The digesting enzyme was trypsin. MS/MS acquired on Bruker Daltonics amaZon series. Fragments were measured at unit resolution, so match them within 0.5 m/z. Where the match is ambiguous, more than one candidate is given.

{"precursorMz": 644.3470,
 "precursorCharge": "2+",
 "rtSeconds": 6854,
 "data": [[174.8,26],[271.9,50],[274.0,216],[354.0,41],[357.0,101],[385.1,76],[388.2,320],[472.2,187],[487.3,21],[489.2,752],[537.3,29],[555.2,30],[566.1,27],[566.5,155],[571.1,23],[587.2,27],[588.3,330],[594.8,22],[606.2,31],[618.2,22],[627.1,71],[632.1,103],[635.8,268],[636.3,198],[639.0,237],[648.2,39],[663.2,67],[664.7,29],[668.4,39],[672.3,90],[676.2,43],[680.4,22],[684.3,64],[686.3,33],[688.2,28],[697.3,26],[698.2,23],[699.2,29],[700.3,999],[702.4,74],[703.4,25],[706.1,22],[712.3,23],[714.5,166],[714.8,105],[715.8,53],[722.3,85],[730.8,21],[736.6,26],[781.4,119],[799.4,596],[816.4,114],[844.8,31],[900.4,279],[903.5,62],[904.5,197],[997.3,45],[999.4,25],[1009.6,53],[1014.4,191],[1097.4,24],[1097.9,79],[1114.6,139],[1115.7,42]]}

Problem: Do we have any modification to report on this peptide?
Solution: None to report.

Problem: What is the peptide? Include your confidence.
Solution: GVDISDLVTNVR, probability 99%

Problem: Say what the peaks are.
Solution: y2 (274.0); b4 (385.1); y3 (388.2); b5 (472.2); y4 (489.2); y10 2+ (566.5); b6 (587.2); y5 (588.3); precursor-NH3 2+ (636.3); y6-NH3 (684.3); b7 (700.3); b8-H2O (781.4); b8 (799.4); y7 (816.4); b9 (900.4); y8 (903.5); b10 (1014.4); y10-NH3 (1114.6); y10-NH3 isotope (1115.7)

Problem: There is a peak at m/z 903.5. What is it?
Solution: m/z 903.5 represents y8, namely the last 8 residues (SDLVTNVR), charge 1+.

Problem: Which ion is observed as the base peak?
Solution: m/z 700.3 represents b7, namely the first 7 residues (GVDISDL), charge 1+.

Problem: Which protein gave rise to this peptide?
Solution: Methylenetetrahydrofolate reductase (metF5, K0NL76), residues 23 to 34.

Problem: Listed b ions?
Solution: b4, b5, b6, b7, b8, b9 and b10.